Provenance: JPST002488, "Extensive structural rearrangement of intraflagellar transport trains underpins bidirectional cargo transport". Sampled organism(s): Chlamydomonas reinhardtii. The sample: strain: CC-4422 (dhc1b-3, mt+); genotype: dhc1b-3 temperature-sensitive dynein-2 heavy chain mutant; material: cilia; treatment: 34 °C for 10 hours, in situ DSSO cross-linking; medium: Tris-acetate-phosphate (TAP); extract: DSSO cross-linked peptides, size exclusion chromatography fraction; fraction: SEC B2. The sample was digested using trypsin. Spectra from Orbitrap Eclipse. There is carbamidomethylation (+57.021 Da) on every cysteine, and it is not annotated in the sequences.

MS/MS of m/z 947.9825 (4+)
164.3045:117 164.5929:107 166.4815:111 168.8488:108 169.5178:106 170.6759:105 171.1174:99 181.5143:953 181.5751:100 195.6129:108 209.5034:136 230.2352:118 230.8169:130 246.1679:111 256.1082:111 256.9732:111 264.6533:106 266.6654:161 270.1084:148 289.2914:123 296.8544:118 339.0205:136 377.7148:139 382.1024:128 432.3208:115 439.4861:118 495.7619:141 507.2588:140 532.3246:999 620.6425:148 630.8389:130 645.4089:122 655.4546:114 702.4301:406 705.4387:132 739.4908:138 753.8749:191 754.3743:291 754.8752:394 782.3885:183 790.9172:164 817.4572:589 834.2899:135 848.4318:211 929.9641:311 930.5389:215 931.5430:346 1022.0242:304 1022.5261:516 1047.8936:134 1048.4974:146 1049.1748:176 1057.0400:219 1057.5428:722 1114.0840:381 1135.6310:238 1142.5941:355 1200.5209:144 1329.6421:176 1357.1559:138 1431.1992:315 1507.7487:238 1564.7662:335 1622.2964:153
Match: RKVSPGEPFVYYGVDYLAAIGPDCGFLDGLPFLR, probability 0.90
PTMs: only the fixed ones; Elemental formula: C178H262N42O48S; Error: -1.7 ppm; Explained intensity: 31%; Protein match: Uncharacterized protein (CHLRE_07g350350v5, A8IU61); Taxon: Chlamydomonas reinhardtii; Neutral mass: 3787.901 Da; Order taken from the database: R1-E7, P8-Y11, Y12-A19, P22-F26, P31-R34
Peaks accounted for:
- y4, 532.3246
- y4++, 266.6654
- y5, 645.4089
- y6, 702.4301
- y7, 817.4572
- y8, 930.5389
- y13++, 753.8749
- y14++, 782.3885
- b7++, 377.7148
- b11++, 630.8389
- b19++, 1057.0400
- internal GPD, 270.1084
- internal PFVY, 507.2588
- y13++ iso1, 754.3743
- y13++ iso2, 754.8752